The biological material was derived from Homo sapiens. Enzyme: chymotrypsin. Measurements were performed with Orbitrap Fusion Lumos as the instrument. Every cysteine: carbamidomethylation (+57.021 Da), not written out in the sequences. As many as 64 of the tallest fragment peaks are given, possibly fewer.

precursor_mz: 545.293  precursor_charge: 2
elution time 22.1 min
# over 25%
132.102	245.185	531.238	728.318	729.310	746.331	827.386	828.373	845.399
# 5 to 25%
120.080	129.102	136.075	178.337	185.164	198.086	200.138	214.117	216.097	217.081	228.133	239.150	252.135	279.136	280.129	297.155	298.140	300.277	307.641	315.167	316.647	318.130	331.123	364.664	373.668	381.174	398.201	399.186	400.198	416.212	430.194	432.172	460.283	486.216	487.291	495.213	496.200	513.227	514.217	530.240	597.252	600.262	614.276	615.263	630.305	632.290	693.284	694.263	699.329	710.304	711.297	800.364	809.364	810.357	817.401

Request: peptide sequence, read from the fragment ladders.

With a charge of 2+, the precursor at m/z 545.293 amounts to 1088.571 Da as a neutral molecule.

b ladder, starting at 1.007 for a proton, read from the N-terminus:
b2 216.097: +215.090 = perhaps N + T, or Q + S (order unknown)
b3 315.167: +99.070 = V
b4 416.212: +101.045 = T
b5 531.238: +115.026 = D
b6 632.290: +101.052 = T
b7 746.331: +114.041 = N
b8 845.399: +99.068 = V
Delta (MH+ - H2O - last b): 226.17 = possibly L/I + L/I

Combined: <gap 215.090>VTDTNV<gap 226.17>. These steps give only the mass of each gap.

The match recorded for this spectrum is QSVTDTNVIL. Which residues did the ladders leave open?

215.090: QS, 215.091 by calculation
226.17: IL, 226.168 by calculation
Total: 1088.571 Da calculated, 1088.571 Da from the precursor.

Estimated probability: 99%
Peaks accounted for: 132.10 y1 +L, 245.19 y2 +I, 216.10 b2 +QS, 315.17 b3 +V, 416.21 b4 +T, 531.24 b5 +D, 632.29 b6 +T, 746.33 b7 +N, 845.40 b8 +V, 198.09 b2-H2O, 297.16 b3-H2O, 298.14 b3-NH3, 398.20 b4-H2O, 399.19 b4-NH3, 513.23 b5-H2O, 514.22 b5-NH3, 614.28 b6-H2O, 615.26 b6-NH3, 728.32 b7-H2O, 729.31 b7-NH3, 827.39 b8-H2O, 828.37 b8-NH3, 817.40 a8, 214.12 int(NV), 217.08 int(TD), 318.13 int(TDT), 331.12 int(DTN), 430.19 int(DTNV), 432.17 int(TDTN)